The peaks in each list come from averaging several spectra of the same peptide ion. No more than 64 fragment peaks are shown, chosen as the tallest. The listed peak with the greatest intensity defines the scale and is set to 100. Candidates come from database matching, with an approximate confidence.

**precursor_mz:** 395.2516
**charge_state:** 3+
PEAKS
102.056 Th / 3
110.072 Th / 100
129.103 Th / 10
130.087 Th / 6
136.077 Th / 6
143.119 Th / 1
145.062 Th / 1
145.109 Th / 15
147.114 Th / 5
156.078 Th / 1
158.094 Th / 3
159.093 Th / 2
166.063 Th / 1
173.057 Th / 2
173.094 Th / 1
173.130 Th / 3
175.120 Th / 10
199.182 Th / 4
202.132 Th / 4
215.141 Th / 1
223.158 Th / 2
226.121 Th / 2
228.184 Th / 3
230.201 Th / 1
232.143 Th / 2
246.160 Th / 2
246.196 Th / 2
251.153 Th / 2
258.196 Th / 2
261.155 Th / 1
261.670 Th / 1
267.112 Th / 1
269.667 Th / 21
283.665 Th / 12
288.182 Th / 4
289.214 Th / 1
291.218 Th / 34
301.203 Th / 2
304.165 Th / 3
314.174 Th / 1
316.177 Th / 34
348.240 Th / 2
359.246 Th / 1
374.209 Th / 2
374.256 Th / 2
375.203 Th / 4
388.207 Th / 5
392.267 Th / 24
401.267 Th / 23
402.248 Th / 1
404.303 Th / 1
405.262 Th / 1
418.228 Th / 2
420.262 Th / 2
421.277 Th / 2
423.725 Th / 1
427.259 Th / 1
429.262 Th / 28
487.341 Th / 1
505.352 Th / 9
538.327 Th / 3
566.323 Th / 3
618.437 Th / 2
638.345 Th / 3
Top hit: [iTRAQ4plex]-GNIHLLTK[iTRAQ4plex], 0.99
Calculated mass: 1182.7328 Da | Matched intensity: 69% | Backbone bonds with an ion: 7 of 7 | Residues the ladder does not order: none
Matched peaks:
291.218 y1+
392.267 y2+
505.352 y3+
618.437 y4+
202.132 b1+
316.177 b2+
429.262 b3+
566.323 b4+
283.665 b4++
374.256 y2-H2O+
487.341 y3-H2O+
288.182 a2+
401.267 a3+
538.327 a4+
215.141 internal LT
223.158 internal IH-CO
251.153 internal IH
110.072 imm H
145.109 intact tag

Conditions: The sample was taken from Plasmodium falciparum. Note that fragmentation was by HCD.